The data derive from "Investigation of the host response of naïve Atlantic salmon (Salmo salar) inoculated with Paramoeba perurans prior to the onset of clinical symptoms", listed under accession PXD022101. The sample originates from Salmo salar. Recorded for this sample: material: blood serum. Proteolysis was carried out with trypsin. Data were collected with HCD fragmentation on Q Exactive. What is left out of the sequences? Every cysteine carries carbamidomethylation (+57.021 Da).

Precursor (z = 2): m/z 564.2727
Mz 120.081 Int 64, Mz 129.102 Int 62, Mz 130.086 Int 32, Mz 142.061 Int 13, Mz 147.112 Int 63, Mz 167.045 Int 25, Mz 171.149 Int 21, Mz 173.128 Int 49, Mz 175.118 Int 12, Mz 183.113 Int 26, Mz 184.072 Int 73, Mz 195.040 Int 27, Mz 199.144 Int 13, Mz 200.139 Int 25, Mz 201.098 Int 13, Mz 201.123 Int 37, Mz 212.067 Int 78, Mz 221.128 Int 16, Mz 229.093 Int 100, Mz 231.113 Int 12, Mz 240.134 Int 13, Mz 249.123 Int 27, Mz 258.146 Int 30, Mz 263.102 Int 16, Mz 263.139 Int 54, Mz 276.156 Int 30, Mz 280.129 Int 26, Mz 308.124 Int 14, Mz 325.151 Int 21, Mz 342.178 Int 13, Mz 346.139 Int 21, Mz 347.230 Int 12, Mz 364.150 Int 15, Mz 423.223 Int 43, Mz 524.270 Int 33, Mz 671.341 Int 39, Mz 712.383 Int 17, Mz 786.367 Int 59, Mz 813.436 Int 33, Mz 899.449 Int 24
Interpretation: NNIDFTFEK
Confidence: very strong, 99%
Molecular formula: C51H74N12O17
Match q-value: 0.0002
From protein: Transcobalamin-2 (TCO2, C0H8M3)
Position in protein: 362-370
Organism: Salmo salar
Observed mass: 1126.531 Da
Interpreted peaks: y1 +K 147.112; y2 +E 276.156; y3 +F 423.223; y4 +T 524.270; y5 +F 671.341; y6 +D 786.367; y7 +I 899.449; b2 +NN 229.093; b3 +I 342.178; y1-H2O 129.102; y1-NH3 130.086; y2-H2O 258.146; b2-NH3 212.067; b3-NH3 325.151; a2 201.098; int FT-CO 221.128; int FT-H2O 231.113; int FT 249.123; int DF 263.102; int DFT-H2O 346.139; int DFT 364.150; imm(F) 120.081